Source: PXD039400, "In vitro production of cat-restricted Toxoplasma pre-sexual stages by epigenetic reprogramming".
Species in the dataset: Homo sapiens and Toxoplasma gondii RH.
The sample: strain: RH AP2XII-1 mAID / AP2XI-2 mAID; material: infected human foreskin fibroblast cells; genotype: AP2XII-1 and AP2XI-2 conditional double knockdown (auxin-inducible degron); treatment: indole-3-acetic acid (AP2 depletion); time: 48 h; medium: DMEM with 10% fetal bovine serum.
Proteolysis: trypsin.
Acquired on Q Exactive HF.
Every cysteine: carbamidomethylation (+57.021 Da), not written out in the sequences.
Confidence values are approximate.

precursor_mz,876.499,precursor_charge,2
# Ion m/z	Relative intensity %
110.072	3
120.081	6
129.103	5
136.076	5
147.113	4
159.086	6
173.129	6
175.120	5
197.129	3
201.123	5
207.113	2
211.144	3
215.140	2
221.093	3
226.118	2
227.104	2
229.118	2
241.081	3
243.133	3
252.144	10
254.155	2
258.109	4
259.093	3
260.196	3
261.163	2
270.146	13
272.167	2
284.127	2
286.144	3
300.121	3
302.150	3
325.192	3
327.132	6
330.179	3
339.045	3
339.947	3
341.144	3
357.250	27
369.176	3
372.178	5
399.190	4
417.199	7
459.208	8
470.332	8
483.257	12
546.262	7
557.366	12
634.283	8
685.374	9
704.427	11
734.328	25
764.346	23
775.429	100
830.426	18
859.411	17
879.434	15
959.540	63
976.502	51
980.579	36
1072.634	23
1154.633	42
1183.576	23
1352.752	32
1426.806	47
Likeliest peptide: ISSIEEIYLFSLPIK
Confidence: probable
Close rivals: ISSEIEIYLFSLPIK (outside chance)
Calculated monoisotopic mass: 1750.9757 Da | Share of listed intensity explained: 18% | Backbone bonds with an ion: 8 of 14 | Organism: Toxoplasma gondii | Neutral mass: 1750.983 Da | Residues whose order the peaks leave open: I1-S2, S3-I7, Y8-L9
Fragment annotation under the best match:
y(8): 980.579
y(3): 357.250
b(3)-H2O: 270.146
y(5): 557.366
y(6): 704.427
y(4): 470.332
a(2): 173.129
immonium F: 120.081
b(2): 201.123
immonium Y: 136.076
y(1)-H2O: 129.103
y(1): 147.113
y(2): 260.196